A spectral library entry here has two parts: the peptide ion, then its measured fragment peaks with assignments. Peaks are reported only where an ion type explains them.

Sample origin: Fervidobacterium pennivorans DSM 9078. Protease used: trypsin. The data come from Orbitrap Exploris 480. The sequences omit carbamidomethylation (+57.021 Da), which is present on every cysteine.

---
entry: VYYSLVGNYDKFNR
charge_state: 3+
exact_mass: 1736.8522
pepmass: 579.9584
mz: [120.081, 136.076, 173.128, 175.119, 201.123, 223.108, 233.092, 235.144, 251.103, 263.140, 289.161, 346.177, 364.186, 436.231, 507.238, 556.777, 564.330, 613.319, 656.831, 657.334, 679.359, 738.362, 842.414, 956.461, 996.450, 1013.476, 1095.536, 1112.546, 1312.671]
RelativeIntensity: [0.13, 1.00, 0.11, 0.10, 0.11, 0.05, 0.04, 0.43, 0.08, 0.13, 0.03, 0.11, 0.03, 0.05, 0.12, 0.12, 0.10, 0.04, 0.07, 0.08, 0.06, 0.06, 0.06, 0.06, 0.06, 0.36, 0.03, 0.13, 0.04]
label: ["imm. F", "imm. Y", "internal SL-CO", "y1", "internal SL", "internal YS-CO", "internal YS-H2O", "a2", "internal YS", "b2", "y2", "internal YSL-H2O", "internal YSL", "y3", "y8^2", "y9^2", "y4", "y10^2", "y11^2", "y11^2 isotope", "y5", "y12^2", "y6", "y7", "y8-NH3", "y8", "y9-NH3", "y9", "y11"]
ID confidence: 0.99

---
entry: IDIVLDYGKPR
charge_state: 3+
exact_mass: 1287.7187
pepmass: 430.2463
mz: [136.075, 175.118, 185.164, 186.123, 201.123, 213.159, 229.118, 255.144, 272.171, 310.679, 328.187, 342.201, 368.192, 392.182, 400.264, 424.734, 441.270, 457.290, 474.268, 530.809, 588.324, 603.320, 620.350, 735.376, 830.456, 831.435, 848.461, 947.529]
RelativeIntensity: [0.25, 0.08, 0.66, 0.06, 1.00, 0.30, 0.99, 0.03, 0.20, 0.18, 0.30, 0.03, 0.10, 0.05, 0.04, 0.26, 0.03, 0.33, 0.22, 0.05, 0.06, 0.03, 0.68, 0.84, 0.02, 0.04, 0.92, 0.40]
label: ["imm. Y", "y1", "internal IV-CO", "internal GK", "a2", "internal IV", "b2", "y2-NH3", "y2", "y5^2", "internal DIV", "b3", "y6^2", "internal LDY", "y3", "y7^2", "b4", "y4", "y8^2", "y9^2", "y10^2", "y5-NH3", "y5", "y6", "y7-H2O", "y7-NH3", "y7", "y8"]
ID confidence: 0.99

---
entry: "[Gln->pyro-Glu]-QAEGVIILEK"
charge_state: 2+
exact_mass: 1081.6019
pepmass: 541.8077
mz: [129.102, 130.086, 147.113, 155.081, 183.077, 258.145, 270.181, 276.155, 312.118, 356.217, 369.138, 389.239, 440.214, 468.208, 502.325, 581.290, 615.407, 714.474, 771.499]
RelativeIntensity: [1.00, 0.19, 0.51, 0.39, 0.37, 0.34, 0.12, 0.37, 0.29, 0.09, 0.53, 0.57, 0.39, 0.30, 0.45, 0.10, 0.97, 0.11, 0.29]
label: ["y1-H2O", "y1-NH3", "y1", "a2", "b2", "y2-H2O", "internal GVI", "y2", "b3", "internal ILE", "b4", "y3", "a5", "b5", "y4", "b6", "y5", "y6", "y7"]
ID confidence: 0.99

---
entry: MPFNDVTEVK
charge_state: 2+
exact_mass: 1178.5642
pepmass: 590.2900
mz: [120.080, 129.102, 130.086, 147.113, 201.105, 246.181, 359.171, 376.168, 474.196, 524.769, 575.341, 690.364, 804.409, 934.403, 951.473, 1048.533]
RelativeIntensity: [0.75, 0.95, 0.34, 0.79, 0.28, 0.55, 0.15, 0.21, 0.28, 1.00, 0.20, 0.23, 0.62, 0.19, 1.00, 0.65]
label: ["imm. F", "y1-H2O", "y1-NH3", "y1", "a2", "y2", "internal PFN", "b3", "internal PFND", "y9^2", "y5", "y6", "y7", "b8", "y8", "y9"]
ID confidence: 0.99